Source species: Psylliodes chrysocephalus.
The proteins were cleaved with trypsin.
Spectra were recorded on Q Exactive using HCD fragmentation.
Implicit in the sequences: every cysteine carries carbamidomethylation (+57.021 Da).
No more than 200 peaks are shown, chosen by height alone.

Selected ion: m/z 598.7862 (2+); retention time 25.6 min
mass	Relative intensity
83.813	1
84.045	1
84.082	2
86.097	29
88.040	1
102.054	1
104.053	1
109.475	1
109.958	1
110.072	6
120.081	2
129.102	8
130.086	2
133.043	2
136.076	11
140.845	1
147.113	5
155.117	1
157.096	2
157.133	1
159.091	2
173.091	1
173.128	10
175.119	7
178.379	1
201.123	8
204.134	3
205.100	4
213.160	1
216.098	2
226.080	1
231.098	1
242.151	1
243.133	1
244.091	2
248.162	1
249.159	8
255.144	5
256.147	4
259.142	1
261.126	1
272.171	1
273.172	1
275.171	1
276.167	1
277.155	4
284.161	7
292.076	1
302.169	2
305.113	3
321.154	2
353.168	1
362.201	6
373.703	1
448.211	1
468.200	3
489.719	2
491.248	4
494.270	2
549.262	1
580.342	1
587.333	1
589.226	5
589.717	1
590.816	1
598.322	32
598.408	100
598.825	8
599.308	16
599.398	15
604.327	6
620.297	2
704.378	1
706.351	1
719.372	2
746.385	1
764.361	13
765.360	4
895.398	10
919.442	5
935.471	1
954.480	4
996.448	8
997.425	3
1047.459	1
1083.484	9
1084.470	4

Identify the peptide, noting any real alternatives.
- ISTMCLESAGK (0.99)

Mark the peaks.
86.097 immonium L/I | 764.361 y7 | 173.128 a2 | 895.398 y8 | 1083.484 y10 | 129.102 y1-18 | 996.448 y9 | 201.123 b2 | 284.161 b3-18 | 604.327 y6 | 362.201 y4 | 147.113 y1 | 491.248 y5 | 765.360 y7 iso1 | 204.134 y2 | 302.169 b3 | 133.043 immonium C(cam) | 489.719 y9-18(2+) | 216.098 int. SAG | 84.082 immonium K-17 | 130.086 y1-17 | 104.053 immonium M | 275.171 y3 | 243.133 int. LE | 102.054 immonium E | 448.211 y8(2+) | 84.045 immonium E-18 | 292.076 int. MC